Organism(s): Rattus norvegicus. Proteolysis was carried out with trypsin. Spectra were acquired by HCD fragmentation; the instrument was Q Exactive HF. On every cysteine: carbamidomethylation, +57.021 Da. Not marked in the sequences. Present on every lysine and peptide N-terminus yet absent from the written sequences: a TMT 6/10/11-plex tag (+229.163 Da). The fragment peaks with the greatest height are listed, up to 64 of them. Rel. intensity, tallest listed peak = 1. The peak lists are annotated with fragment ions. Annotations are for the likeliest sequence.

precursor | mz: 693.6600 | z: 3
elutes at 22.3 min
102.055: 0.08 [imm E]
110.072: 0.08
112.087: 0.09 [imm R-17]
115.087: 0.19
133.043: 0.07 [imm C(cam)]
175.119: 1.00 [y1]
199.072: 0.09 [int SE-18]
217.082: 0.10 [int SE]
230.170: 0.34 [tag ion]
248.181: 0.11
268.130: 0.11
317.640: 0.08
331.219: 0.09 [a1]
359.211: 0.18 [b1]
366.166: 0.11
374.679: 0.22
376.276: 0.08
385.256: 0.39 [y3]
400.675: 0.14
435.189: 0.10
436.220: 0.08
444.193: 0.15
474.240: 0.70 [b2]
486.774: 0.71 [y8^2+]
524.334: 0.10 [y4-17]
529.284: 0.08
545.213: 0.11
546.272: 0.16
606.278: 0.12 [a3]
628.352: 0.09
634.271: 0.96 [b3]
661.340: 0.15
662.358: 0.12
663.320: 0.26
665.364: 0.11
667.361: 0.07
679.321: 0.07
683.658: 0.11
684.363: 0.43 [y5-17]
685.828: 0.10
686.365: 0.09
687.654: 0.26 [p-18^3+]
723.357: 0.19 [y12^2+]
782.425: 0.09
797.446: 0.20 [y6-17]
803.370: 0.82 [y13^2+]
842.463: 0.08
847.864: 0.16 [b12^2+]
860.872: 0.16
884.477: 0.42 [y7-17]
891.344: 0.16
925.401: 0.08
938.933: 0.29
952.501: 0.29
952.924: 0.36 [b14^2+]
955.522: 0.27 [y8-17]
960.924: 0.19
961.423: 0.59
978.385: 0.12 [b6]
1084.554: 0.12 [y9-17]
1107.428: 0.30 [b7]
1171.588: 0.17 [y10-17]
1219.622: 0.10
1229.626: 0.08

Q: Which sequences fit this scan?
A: EDCPCSEASLCRPIR [0.99]

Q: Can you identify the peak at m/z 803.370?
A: What appears at m/z 803.370 is y13^2+, namely the last 13 residues (CPCSEASLCRPIR), charge 2+.

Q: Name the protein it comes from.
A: Di-N-acetylchitobiase (Ctbs, Q01460), residues 24 to 38.

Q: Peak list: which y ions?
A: y1, y3, y8, y12 and y13.